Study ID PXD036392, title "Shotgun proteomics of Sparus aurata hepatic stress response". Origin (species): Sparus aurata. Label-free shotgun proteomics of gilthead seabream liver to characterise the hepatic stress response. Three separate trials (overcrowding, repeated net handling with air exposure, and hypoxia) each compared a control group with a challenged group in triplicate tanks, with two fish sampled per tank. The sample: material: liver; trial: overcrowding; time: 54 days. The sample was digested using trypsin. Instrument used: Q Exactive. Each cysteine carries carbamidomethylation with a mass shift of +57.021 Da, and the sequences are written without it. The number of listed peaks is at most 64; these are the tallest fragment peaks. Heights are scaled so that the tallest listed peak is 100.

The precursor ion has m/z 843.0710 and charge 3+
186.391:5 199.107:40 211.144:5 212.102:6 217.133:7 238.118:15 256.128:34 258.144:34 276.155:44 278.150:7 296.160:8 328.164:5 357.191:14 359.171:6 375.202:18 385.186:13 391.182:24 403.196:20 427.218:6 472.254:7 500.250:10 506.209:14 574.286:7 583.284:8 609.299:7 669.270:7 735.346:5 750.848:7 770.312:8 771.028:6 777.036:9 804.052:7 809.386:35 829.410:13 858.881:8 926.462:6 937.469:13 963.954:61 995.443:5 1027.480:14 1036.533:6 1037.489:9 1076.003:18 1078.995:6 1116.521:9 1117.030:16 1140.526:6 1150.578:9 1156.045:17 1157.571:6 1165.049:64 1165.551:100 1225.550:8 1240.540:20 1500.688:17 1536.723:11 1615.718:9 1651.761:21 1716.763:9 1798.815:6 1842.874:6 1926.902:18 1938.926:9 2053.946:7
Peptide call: TPPGTFPLTDFIGREQTYDDEK
Match confidence: high
Modifications: none | Molecular formula: C113H167N27O39 | Precursor mass error: -0.1 ppm | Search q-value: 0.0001 | From protein: Phytanoyl-CoA dioxygenase domain-containing protein 1 (PHYHD1, A0A671W6S3) | Position in protein: 215-236 | Organism: Sparus aurata | Observed mass: 2526.191 Da | Order not fixed by the main ion series: G4-T5, P7-L8, F11-I12, G13-Q16, E21-K22
What each peak is: {"b2": 199.11, "internal PL": 211.14, "internal PGT-H2O": 238.12, "internal PGT": 256.13, "y2-H2O": 258.14, "y2": 276.16, "b3-H2O": 278.15, "b3": 296.16, "y3": 391.18, "internal PGTF": 403.20, "internal PLTD": 427.22, "internal PPGTF": 500.25, "y4": 506.21, "internal PLTDF": 574.29, "b6-H2O": 583.28, "y5": 669.27, "y12^2+": 750.85, "y6": 770.31, "y20^3+": 777.04, "y21^3+": 809.39, "y14^2+": 858.88, "y16^2+": 963.95, "y17^2+": 1037.49, "y19^2+": 1116.52, "y19^2+ iso1": 1117.03, "y20-H2O^2+": 1156.05, "y20^2+": 1165.05, "y20^2+ iso1": 1165.55, "y10": 1240.54, "y12": 1500.69, "y13": 1615.72, "y14": 1716.76, "y16": 1926.90}